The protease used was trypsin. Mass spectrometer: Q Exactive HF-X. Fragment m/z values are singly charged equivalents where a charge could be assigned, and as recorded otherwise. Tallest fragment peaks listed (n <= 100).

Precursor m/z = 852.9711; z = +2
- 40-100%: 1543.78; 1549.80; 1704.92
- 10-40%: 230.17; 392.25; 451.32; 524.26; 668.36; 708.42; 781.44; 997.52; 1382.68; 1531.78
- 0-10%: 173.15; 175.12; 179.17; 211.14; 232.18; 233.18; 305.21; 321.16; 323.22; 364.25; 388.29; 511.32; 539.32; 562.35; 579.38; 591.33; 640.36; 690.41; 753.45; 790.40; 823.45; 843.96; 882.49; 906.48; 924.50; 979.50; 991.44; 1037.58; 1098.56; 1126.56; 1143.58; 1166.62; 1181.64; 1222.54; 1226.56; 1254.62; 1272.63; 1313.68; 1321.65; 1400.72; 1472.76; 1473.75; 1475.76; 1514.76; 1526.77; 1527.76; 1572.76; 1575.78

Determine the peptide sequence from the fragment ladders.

The neutral mass is 1703.928 Da for the 2+ precursor at m/z 852.9711.

Stepping through the y ions from the C-terminus, beginning from water plus a proton (19.018):
y1 451.32: +432.30 = K(+304.21)
y2 579.38: +128.06 = Q
y3 708.42: +129.04 = E
y4 823.45: +115.03 = D
y5 924.50: +101.05 = T
y6 1037.58: +113.08 = L/I
y7 1166.62: +129.04 = E
y8 1313.68: +147.06 = F
Subtracting the last y ion from MH+: 391.25 = S with the terminal +304.21

b series, reading in from the N-terminus, initial value a proton (1.007):
b1 392.25: +391.24 = S with the terminal +304.21
b2 539.32: +147.07 = F
b3 668.36: +129.04 = E
b4 781.44: +113.08 = L/I
b5 882.49: +101.05 = T
b6 997.52: +115.03 = D
b7 1126.56: +129.04 = E
b8 1254.62: +128.06 = Q
MH+ - H2O - last b ion: 432.30 = K(+304.21)

The matched sequence, (+304.21)-SFELTDEQK(+304.21), has a theoretical mass of 1703.923 Da. These steps cannot tell L from I.

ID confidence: high, 99%
Labelled peaks: {"prec": 1704.92, "b(6)": 997.52, "b(3)": 668.36, "b(1)": 392.25, "y(1)": 451.32, "y(3)": 708.42, "b(4)": 781.44, "intact tag": 305.21, "b(7)": 1126.56, "y(5)": 924.50, "y(6)": 1037.58, "y(4)": 823.45, "y(8)": 1313.68, "b(8)": 1254.62, "y(2)": 579.38, "b(5)": 882.49, "b(2)": 539.32, "y(7)": 1166.62, "prec-18^2": 843.96, "y(3)-18": 690.41, "a(3)": 640.36, "a(1)": 364.25, "y(2)-17": 562.35, "a(2)": 511.32, "a(4)": 753.45, "b(6)-18": 979.50, "y(5)-18": 906.48, "a(7)": 1098.56}